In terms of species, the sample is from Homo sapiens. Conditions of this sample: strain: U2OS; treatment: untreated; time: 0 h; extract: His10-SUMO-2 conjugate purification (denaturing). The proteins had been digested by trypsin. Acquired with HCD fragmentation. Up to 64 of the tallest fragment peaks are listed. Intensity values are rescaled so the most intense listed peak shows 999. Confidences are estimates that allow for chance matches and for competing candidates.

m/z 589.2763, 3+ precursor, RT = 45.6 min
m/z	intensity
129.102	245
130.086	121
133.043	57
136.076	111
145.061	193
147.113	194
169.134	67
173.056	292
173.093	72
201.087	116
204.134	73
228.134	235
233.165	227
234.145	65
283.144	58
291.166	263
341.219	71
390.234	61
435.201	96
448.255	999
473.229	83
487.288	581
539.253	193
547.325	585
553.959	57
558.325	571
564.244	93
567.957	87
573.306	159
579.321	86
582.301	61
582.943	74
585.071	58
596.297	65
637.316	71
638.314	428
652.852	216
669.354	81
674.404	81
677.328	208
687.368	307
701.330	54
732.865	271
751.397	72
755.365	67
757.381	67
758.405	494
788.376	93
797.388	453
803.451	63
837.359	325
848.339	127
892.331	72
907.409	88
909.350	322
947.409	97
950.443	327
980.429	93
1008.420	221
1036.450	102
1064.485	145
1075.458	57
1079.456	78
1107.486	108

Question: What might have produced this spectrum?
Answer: [Carbamyl]-EEC[Carbamidomethyl]FRSGVAEAPVGSK (99%)

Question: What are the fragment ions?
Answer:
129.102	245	y1-H2O
130.086	121	y1-NH3
133.043	57	imm(C(cam))
136.076	111	none
145.061	193	a1
147.113	194	y1
169.134	67	none
173.056	292	b1
173.093	72	internal AE-CO
201.087	116	internal AE
204.134	73	none
228.134	235	internal GVA
233.165	227	none
234.145	65	y2
283.144	58	none
291.166	263	y3
341.219	71	none
390.234	61	y4
435.201	96	none
448.255	999	none
473.229	83	none
487.288	581	y5
539.253	193	none
547.325	585	none
553.959	57	none
558.325	571	y6
564.244	93	none
567.957	87	none
573.306	159	none
579.321	86	y12++
582.301	61	none
582.943	74	none
585.071	58	none
596.297	65	none
637.316	71	none
638.314	428	none
652.852	216	y13++
669.354	81	y7-H2O
674.404	81	none
677.328	208	none
687.368	307	y7
701.330	54	none
732.865	271	y14++
751.397	72	none
755.365	67	none
757.381	67	none
758.405	494	y8
788.376	93	y15-H2O++
797.388	453	y15++
803.451	63	none
837.359	325	none
848.339	127	none
892.331	72	b7-NH3
907.409	88	none
909.350	322	b7
947.409	97	none
950.443	327	none
980.429	93	a8
1008.420	221	b8
1036.450	102	none
1064.485	145	none
1075.458	57	none
1079.456	78	b9
1107.486	108	none

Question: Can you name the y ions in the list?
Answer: y1, y2, y3, y4, y5, y6, y7, y8, y12, y13, y14 and y15.

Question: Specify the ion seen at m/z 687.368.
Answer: Peak at m/z 687.368, assigned y7: the last 7 residues (EAPVGSK), charge 1+.